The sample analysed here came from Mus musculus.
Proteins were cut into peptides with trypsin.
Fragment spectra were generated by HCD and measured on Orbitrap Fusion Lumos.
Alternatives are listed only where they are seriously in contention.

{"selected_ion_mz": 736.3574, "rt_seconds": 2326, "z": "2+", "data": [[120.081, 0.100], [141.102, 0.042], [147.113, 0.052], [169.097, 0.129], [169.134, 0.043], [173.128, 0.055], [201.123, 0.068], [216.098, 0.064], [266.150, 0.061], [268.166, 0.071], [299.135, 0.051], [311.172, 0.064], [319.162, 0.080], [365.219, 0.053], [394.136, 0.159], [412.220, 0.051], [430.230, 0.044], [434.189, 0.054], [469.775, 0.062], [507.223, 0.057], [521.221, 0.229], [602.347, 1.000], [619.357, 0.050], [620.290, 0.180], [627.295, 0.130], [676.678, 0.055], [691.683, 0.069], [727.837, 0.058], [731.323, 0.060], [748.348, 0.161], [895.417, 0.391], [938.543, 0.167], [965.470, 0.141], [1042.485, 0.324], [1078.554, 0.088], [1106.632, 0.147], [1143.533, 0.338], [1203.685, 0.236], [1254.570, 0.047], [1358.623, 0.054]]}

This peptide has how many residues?
Number of residues: 13.

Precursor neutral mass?
Subtract 1.00728 from the m/z and multiply the result by 2: 1470.700 Da.

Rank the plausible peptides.
LSQTFFQVSDGDK
Probability correct: 99%

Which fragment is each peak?
* 120.081 = imm F
* 147.113 = y1
* 173.128 = a2
* 201.123 = b2
* 216.098 = int SQ
* 311.172 = b3-H2O
* 319.162 = y3
* 412.220 = b4-H2O
* 430.230 = b4
* 434.189 = y4
* 521.221 = y5
* 620.290 = y6
* 627.295 = y11-H2O 2+
* 727.837 = precursor-NH3 2+
* 731.323 = y7-NH3
* 748.348 = y7
* 895.417 = y8
* 1042.485 = y9
* 1143.533 = y10
* 1254.570 = y11-NH3
* 1358.623 = y12

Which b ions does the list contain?
b2 and b4.